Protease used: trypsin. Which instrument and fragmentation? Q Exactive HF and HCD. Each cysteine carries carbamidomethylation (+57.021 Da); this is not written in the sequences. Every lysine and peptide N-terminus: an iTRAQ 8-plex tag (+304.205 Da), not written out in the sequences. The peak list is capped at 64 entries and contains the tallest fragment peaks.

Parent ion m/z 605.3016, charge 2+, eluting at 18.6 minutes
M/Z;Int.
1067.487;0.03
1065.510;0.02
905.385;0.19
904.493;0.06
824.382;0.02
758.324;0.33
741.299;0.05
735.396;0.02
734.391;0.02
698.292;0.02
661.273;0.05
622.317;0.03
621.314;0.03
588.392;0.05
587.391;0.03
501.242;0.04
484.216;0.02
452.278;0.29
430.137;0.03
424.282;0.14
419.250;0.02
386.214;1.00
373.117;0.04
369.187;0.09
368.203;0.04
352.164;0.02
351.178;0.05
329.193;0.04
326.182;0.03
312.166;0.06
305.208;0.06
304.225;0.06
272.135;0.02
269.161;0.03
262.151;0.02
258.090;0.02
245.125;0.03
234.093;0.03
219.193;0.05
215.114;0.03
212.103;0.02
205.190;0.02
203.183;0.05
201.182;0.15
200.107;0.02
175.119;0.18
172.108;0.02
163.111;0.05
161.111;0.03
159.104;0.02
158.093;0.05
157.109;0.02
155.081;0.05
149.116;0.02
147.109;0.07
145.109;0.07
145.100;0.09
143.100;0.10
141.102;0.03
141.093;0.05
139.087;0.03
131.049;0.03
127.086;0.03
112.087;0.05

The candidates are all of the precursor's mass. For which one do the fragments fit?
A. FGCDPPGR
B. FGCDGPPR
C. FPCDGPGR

Answer: C (FPCDGPGR). Matched b and y ions: 4 for A, 3 for B and 7 for C.

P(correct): 0.99
Identified fragments: 112.087 -> Imm-R-NH3 | 127.086 -> internal GP-CO | 155.081 -> internal GP | 157.109 -> y1-H2O | 158.093 -> y1-NH3 | 175.119 -> y1 | 212.103 -> internal GPG | 215.114 -> y2-NH3 | 258.090 -> internal PC | 312.166 -> y3-NH3 | 329.193 -> y3 | 368.203 -> y4-H2O | 369.187 -> y4-NH3 | 373.117 -> internal PCD | 386.214 -> y4 | 424.282 -> a1 | 430.137 -> internal PCDG | 452.278 -> b1 | 484.216 -> y5-NH3 | 501.242 -> y5 | 661.273 -> y6 | 741.299 -> y7-NH3 | 758.324 -> y7